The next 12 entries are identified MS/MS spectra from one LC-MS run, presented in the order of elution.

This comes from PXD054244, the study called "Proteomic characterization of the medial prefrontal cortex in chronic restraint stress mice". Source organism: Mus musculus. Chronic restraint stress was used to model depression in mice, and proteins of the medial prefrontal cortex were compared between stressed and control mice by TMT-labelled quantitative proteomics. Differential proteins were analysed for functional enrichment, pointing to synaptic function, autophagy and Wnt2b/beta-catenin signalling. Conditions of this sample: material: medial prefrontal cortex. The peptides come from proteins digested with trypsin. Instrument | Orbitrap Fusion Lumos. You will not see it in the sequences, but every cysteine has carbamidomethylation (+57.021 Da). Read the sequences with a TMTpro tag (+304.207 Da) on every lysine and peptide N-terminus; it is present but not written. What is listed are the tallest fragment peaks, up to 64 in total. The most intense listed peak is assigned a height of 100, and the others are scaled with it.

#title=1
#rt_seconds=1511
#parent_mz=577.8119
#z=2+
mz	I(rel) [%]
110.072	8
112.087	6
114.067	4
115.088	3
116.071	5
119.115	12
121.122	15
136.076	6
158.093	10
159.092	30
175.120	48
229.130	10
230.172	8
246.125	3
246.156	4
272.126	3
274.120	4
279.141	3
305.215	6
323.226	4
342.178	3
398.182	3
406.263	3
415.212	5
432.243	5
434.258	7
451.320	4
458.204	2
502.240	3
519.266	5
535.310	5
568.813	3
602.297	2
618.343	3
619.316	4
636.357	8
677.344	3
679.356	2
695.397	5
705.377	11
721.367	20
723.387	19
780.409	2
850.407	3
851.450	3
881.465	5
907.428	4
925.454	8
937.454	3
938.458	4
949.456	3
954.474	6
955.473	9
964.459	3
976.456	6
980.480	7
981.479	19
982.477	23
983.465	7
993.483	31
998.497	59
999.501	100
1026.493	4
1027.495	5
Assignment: ETTSWAR (0.99)
Elemental formula: C44[13C]7H80N12[15N]2O16 | Share of listed intensity explained: 34% | Residues whose order the peaks leave open: none
Labelled peaks: Imm-R-NH3 112.087, y1-NH3+ 158.093, Imm-W 159.092, y1+ 175.120, y2-NH3+ 229.130, y2+ 246.156, cleaved tag 305.215, a1+ 406.263, y3-NH3+ 415.212, y3+ 432.243, b1+ 434.258, y4-NH3+ 502.240, y4+ 519.266, b2+ 535.310, parent-H2O++ 568.813, y5-H2O+ 602.297, b3-H2O+ 618.343, b3+ 636.357, a4+ 695.397, b4-H2O+ 705.377, y6+ 721.367, b4+ 723.387

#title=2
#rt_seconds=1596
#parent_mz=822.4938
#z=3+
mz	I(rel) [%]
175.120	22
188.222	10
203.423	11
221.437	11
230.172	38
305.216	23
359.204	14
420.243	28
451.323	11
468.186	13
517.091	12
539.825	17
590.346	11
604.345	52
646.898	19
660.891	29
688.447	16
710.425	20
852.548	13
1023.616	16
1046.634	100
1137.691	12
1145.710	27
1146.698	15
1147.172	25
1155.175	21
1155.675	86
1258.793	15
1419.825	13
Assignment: DKPEEIVPASKPSR (0.99)
Elemental formula: C91[13C]21H188N22[15N]6O32 | Share of listed intensity explained: 55% | Residues whose order the peaks leave open: P3-E4, P8-K11, P12-S13
Labelled peaks: y1+ 175.120, cleaved tag 305.216, y3+ 359.204, b1+ 420.243, b4++ 539.825, b5++ 604.345, b6++ 660.891, b7++ 710.425, b2+ 852.548, y13++ 1023.616, y7+ 1046.634, y8+ 1145.710, y9+ 1258.793, b7+ 1419.825

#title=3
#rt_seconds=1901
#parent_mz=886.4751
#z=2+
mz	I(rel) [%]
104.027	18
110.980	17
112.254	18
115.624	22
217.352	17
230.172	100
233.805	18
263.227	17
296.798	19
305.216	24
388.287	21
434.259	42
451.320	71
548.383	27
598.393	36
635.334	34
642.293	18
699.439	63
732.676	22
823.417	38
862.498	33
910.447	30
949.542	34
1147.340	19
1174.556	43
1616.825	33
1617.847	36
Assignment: ENSSTSYTFK (0.99)
Elemental formula: C66[13C]14H124N14[15N]4O26 | Share of listed intensity explained: 52% | Residues whose order the peaks leave open: N2-S3, S4-T5
Labelled peaks: cleaved tag 305.216, b1+ 434.259, y1+ 451.320, y2+ 598.393, b3+ 635.334, y3+ 699.439, b5+ 823.417, y4+ 862.498, b6+ 910.447, y5+ 949.542, b8+ 1174.556

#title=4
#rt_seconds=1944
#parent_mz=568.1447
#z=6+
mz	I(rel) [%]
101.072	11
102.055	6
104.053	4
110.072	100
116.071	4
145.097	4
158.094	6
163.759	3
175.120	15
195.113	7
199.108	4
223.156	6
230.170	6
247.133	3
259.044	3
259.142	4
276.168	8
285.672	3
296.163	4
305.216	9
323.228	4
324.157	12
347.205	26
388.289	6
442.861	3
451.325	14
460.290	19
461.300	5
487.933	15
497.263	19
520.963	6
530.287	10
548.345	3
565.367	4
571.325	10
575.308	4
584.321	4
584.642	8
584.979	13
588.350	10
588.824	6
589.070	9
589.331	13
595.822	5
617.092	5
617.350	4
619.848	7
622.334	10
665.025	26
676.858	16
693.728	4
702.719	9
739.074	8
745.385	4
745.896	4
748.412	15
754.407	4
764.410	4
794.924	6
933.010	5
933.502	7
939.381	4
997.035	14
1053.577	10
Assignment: GCGPEKDHVYLQLHHLPPEQLATR (0.99)
Elemental formula: C139[13C]14H241N39[15N]4O42S | Share of listed intensity explained: 68% | Residues whose order the peaks leave open: G1-D7, H15-E19
Labelled peaks: Imm-Q 101.072, Imm-E 102.055, Imm-H 110.072, y1-NH3+ 158.094, y1+ 175.120, int. PP 195.113, y2-NH3+ 259.142, y2+ 276.168, y5-H2O++ 285.672, cleaved tag 305.216, int. PPE 324.157, y3+ 347.205, y4+ 460.290, b8+++ 497.263, b9+++ 530.287, y5-NH3+ 571.325, b10+++ 584.642, b10+++ M+1 584.979, y5+ 588.350, b11+++ 622.334, b12+++ 665.025, b7++ 676.858, b13+++ 702.719, b8++ 745.385, b14+++ 748.412, b9++ 794.924, b11++ 933.010, b12++ 997.035, b13++ 1053.577

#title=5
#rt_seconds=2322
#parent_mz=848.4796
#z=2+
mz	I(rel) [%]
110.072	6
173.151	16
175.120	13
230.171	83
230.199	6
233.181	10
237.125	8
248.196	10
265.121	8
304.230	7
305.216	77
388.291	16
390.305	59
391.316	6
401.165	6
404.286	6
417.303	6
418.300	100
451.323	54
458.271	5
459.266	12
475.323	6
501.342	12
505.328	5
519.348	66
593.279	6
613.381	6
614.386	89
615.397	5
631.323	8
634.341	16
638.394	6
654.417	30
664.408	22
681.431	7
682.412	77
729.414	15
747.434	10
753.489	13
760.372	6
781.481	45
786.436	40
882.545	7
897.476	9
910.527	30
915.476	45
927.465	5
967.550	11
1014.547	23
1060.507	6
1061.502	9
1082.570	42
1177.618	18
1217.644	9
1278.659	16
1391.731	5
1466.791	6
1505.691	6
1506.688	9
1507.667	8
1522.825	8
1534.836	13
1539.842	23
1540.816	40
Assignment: LTYVEGDYK (0.99)
Elemental formula: C66[13C]14H124N12[15N]4O23 | Share of listed intensity explained: 68% | Residues whose order the peaks leave open: none
Labelled peaks: int. TY-CO 237.125, int. TY 265.121, cleaved tag 305.216, a1+ 390.305, b1+ 418.300, y1+ 451.323, b2-H2O+ 501.342, b2+ 519.348, y2+ 614.386, y8-NH3++ 631.323, a3+ 654.417, b3-H2O+ 664.408, b3+ 682.412, y3+ 729.414, a4+ 753.489, b4+ 781.481, y4+ 786.436, y5-H2O+ 897.476, b5+ 910.527, y5+ 915.476, b6+ 967.550, y6+ 1014.547, b7+ 1082.570, y7+ 1177.618, y8+ 1278.659

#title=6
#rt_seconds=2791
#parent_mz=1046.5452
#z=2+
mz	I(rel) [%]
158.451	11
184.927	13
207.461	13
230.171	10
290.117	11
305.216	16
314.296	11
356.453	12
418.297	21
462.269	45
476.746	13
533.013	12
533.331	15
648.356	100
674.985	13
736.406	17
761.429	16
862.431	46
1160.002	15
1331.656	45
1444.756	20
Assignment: IDDIPGLSDTSPDLSSR (0.90)
Elemental formula: C82[13C]7H147N21[15N]2O34 | Share of listed intensity explained: 68% | Residues whose order the peaks leave open: P5-D9, T10-D13, L14-R17
Labelled peaks: cleaved tag 305.216, b1+ 418.297, y4+ 462.269, b2+ 533.331, b3+ 648.356, b4+ 761.429, y8+ 862.431, y13+ 1331.656, y14+ 1444.756

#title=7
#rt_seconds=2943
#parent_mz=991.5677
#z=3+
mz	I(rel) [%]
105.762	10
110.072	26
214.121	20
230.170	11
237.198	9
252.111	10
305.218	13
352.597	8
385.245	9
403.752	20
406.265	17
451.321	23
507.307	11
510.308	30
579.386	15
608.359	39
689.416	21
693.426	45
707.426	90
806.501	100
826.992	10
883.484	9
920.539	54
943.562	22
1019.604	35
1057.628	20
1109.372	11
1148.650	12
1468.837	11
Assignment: TTTVVNVEGDALGAGILNHLNQK (0.99)
Elemental formula: C117[13C]14H220N32[15N]4O41 | Share of listed intensity explained: 86% | Residues whose order the peaks leave open: G9-D10, A11-L12, G13-L17
Labelled peaks: Imm-H 110.072, int. VN 214.121, int. NH 252.111, cleaved tag 305.218, y4++ 403.752, b1+ 406.265, y1+ 451.321, b2+ 507.307, y2+ 579.386, b3+ 608.359, b4-H2O+ 689.416, y3+ 693.426, b4+ 707.426, b5+ 806.501, y13++ 826.992, b6+ 920.539, y5+ 943.562, b7+ 1019.604, y6+ 1057.628, b8+ 1148.650, y11+ 1468.837

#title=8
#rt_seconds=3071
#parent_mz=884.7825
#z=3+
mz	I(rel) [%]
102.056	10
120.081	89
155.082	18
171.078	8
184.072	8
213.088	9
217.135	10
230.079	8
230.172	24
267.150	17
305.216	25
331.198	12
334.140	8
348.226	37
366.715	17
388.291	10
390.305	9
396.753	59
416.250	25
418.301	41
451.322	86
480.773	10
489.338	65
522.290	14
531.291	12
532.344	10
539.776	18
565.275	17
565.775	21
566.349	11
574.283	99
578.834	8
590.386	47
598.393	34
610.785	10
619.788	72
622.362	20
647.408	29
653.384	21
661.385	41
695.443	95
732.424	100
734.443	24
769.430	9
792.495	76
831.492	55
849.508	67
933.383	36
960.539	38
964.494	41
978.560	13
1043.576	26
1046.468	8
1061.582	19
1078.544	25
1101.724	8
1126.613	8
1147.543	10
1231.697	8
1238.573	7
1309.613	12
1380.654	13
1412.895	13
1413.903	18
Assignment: LATGSDDNCAAFFEGPPFK (0.99)
Elemental formula: C107[13C]14H180N24[15N]4O36S | Share of listed intensity explained: 48% | Residues whose order the peaks leave open: E14-G15
Labelled peaks: Imm-E 102.056, Imm-F 120.081, int. GP 155.082, int. DN 230.079, cleaved tag 305.216, int. FEG 334.140, y3++ 348.226, a1+ 390.305, y4++ 396.753, b1+ 418.301, y1+ 451.322, b2+ 489.338, b3+ 590.386, y2+ 598.393, b4+ 647.408, y3+ 695.443, b5+ 734.443, y4+ 792.495, b7+ 964.494, y6+ 978.560, b8+ 1078.544, b9+ 1238.573, b10+ 1309.613, b11+ 1380.654

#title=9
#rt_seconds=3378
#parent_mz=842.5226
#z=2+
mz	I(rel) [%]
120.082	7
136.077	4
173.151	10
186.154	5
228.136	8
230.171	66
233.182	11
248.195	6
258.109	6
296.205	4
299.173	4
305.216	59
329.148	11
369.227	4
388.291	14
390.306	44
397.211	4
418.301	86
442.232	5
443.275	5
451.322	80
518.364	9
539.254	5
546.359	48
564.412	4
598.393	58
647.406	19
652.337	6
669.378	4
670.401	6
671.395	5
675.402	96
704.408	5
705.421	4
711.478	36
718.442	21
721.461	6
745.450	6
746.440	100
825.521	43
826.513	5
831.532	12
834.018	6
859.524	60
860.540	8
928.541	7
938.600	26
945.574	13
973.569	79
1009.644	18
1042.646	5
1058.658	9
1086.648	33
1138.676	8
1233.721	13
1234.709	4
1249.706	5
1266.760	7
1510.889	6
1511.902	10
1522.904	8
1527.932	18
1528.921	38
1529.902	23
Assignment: LQEALNLFK (0.99)
Elemental formula: C66[13C]14H132N14[15N]4O20 | Share of listed intensity explained: 76% | Residues whose order the peaks leave open: none
Labelled peaks: Imm-F 120.082, int. LN 228.136, int. QE 258.109, int. ALN 299.173, cleaved tag 305.216, int. QEA 329.148, a1+ 390.306, b1+ 418.301, int. QEAL 442.232, y1+ 451.322, a2+ 518.364, b2+ 546.359, y2+ 598.393, a3+ 647.406, b3+ 675.402, y3+ 711.478, a4+ 718.442, b4+ 746.440, y4+ 825.521, a5+ 831.532, parent-NH3++ 834.018, b5+ 859.524, y5+ 938.600, a6+ 945.574, b6+ 973.569, y6+ 1009.644, a7+ 1058.658, b7+ 1086.648, y7+ 1138.676, b8+ 1233.721, y8-NH3+ 1249.706

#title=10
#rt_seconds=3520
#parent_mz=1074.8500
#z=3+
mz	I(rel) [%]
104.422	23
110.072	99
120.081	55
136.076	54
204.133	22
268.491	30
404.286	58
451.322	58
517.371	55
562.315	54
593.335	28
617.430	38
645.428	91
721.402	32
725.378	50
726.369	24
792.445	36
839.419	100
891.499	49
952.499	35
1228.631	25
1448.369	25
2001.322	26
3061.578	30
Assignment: GEAYNLFEHNCNTFSNEVAQFLTGR (0.90)
Elemental formula: C135[13C]7H209N37[15N]2O45S | Share of listed intensity explained: 58% | Residues whose order the peaks leave open: G1-A3, F7-E8, H9-E17, F21-R25
Labelled peaks: Imm-H 110.072, Imm-F 120.081, Imm-Y 136.076, b3+ 562.315, y5+ 593.335, y6+ 721.402, b4+ 725.378, y13-H2O++ 726.369, y7+ 792.445, b5+ 839.419, y8+ 891.499, b6+ 952.499, b8+ 1228.631

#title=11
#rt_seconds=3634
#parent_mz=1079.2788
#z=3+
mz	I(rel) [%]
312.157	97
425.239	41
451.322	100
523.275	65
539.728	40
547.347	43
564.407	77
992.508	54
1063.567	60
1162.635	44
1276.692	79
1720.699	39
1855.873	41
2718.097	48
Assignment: EISQETAVNPVDIVSTLQALQMLK (0.90)
Elemental formula: C130[13C]14H245N31[15N]4O45S | Share of listed intensity explained: 65% | Residues whose order the peaks leave open: E1-I2, S3-A7, P10-M22
Labelled peaks: int. PVD 312.157, int. PVDI 425.239, y1+ 451.322, b2+ 547.347, y2+ 564.407, b7+ 1063.567, b8+ 1162.635, b9+ 1276.692

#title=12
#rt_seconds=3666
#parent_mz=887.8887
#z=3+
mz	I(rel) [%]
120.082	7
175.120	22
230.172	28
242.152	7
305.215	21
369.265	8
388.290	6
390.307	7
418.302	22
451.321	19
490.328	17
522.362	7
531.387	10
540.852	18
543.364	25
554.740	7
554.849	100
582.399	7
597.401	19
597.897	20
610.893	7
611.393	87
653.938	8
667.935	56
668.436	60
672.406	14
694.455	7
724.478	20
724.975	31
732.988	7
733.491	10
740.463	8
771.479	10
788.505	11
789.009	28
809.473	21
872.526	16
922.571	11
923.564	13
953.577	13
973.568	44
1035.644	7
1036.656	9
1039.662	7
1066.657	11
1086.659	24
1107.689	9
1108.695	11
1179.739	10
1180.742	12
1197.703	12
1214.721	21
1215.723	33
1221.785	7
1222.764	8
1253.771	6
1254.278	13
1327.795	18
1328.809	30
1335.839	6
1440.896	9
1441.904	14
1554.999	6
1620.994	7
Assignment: KLEEIILQITTVEAIIAR (0.99)
Elemental formula: C109[13C]14H215N25[15N]4O34 | Share of listed intensity explained: 58% | Residues whose order the peaks leave open: L2-E3, A14-A17
Labelled peaks: y1+ 175.120, int. LQ 242.152, cleaved tag 305.215, b1++ 369.265, b3++ 490.328, y5+ 543.364, b4++ 554.849, b5++ 611.393, b6++ 667.935, b6++ M+1 668.436, y6+ 672.406, b7++ 724.478, b7++ M+1 724.975, y7+ 771.479, b8++ 788.505, y8+ 872.526, y9+ 973.568, y10+ 1086.659, b4+ 1108.695, y11-NH3+ 1197.703, y11+ 1214.721, b5+ 1221.785, y12+ 1327.795, y13+ 1440.896, y13+ M+1 1441.904